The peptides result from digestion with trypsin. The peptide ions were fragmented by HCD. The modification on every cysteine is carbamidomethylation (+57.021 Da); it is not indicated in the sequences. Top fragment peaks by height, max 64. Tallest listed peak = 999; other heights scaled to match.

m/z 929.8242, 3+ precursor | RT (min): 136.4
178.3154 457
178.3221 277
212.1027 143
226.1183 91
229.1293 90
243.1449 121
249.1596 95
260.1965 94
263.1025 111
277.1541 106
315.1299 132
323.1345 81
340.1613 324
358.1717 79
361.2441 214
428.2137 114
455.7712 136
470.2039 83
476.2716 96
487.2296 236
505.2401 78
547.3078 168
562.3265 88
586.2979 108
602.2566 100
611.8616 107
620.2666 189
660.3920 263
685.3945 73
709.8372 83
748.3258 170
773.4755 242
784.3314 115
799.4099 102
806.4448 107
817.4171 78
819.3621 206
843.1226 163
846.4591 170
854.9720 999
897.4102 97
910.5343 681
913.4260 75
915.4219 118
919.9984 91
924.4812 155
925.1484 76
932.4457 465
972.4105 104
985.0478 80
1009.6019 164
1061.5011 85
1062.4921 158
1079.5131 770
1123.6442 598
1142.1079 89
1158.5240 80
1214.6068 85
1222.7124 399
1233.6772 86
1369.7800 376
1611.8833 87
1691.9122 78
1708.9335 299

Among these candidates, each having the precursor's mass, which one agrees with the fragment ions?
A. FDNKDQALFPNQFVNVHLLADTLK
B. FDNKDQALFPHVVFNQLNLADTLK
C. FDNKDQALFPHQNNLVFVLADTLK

Chosen: A (FDNKDQALFPNQFVNVHLLADTLK).

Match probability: 0.99
Ions assigned:
| m/z | ion |
|---|---|
| 212.1027 | PN internal |
| 243.1449 | NK internal |
| 260.1965 | y2 |
| 263.1025 | b2 |
| 315.1299 | DQA internal |
| 340.1613 | PNQ internal |
| 358.1717 | DNK internal |
| 361.2441 | y3 |
| 428.2137 | DQAL internal |
| 455.7712 | y8 2+ |
| 476.2716 | y4 |
| 487.2296 | b4-H2O |
| 505.2401 | b4 |
| 547.3078 | y5 |
| 562.3265 | y10 2+ |
| 586.2979 | PNQFV internal |
| 602.2566 | b5-H2O |
| 611.8616 | y11 2+ |
| 620.2666 | b5 |
| 660.3920 | y6 |
| 685.3945 | y12 2+ |
| 709.8372 | b12 2+ |
| 748.3258 | b6 |
| 773.4755 | y7 |
| 806.4448 | y14 2+ |
| 819.3621 | b7 |
| 846.4591 | y15-NH3 2+ |
| 854.9720 | y15 2+ |
| 910.5343 | y8 |
| 915.4219 | b8-NH3 |
| 919.9984 | y16-NH3 2+ |
| 932.4457 | b8 |
| 985.0478 | y17 2+ |
| 1009.6019 | y9 |
| 1061.5011 | b9-H2O |
| 1062.4921 | b9-NH3 |
| 1079.5131 | b9 |
| 1123.6442 | y10 |
| 1142.1079 | y20 2+ |
| 1222.7124 | y11 |
| 1369.7800 | y12 |
| 1611.8833 | y14 |
| 1691.9122 | y15-NH3 |
| 1708.9335 | y15 |